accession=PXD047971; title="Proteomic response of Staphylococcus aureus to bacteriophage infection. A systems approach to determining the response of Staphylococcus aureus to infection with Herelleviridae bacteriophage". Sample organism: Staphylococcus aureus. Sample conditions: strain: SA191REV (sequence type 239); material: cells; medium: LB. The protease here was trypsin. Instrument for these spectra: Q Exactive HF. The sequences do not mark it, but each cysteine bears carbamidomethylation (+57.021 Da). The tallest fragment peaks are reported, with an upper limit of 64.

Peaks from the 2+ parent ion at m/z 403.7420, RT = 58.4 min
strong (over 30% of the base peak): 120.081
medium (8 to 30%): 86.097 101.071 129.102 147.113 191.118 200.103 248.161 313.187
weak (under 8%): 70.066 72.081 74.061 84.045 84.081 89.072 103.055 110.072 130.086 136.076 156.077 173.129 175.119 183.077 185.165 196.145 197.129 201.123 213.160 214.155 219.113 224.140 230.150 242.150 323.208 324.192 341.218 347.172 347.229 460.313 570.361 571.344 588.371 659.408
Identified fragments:
  147.113 y(1)
  248.161 y(2)
  347.229 y(3)
  460.313 y(4)
  588.371 y(5)
  659.408 y(6)
  219.113 b(2)
  347.172 b(3)
  129.102 y(1)-H2O
  130.086 y(1)-NH3
  230.150 y(2)-H2O
  570.361 y(5)-H2O
  571.344 y(5)-NH3
  191.118 a(2)
  173.129 internal VT-CO
  185.165 internal LV-CO
  200.103 internal AQ
  201.123 internal VT
  213.160 internal LV
  214.155 internal QL-CO
  242.150 internal QL
  313.187 internal AQL
  341.218 internal QLV
  72.081 imm. V
  74.061 imm. T
  84.045 imm. Q-NH3
  84.081 imm. K-NH3
  86.097 imm. L/I
  101.071 imm. Q
  120.081 imm. F
Putative peptide: FAQLVTK - high, 99%
Chemical formula: C38H63N9O10
Calculated monoisotopic mass: 805.4698 Da
Share of listed intensity explained: 92%
Cleavages seen: 6 of 6
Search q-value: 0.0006
Protein's organism: Staphylococcus aureus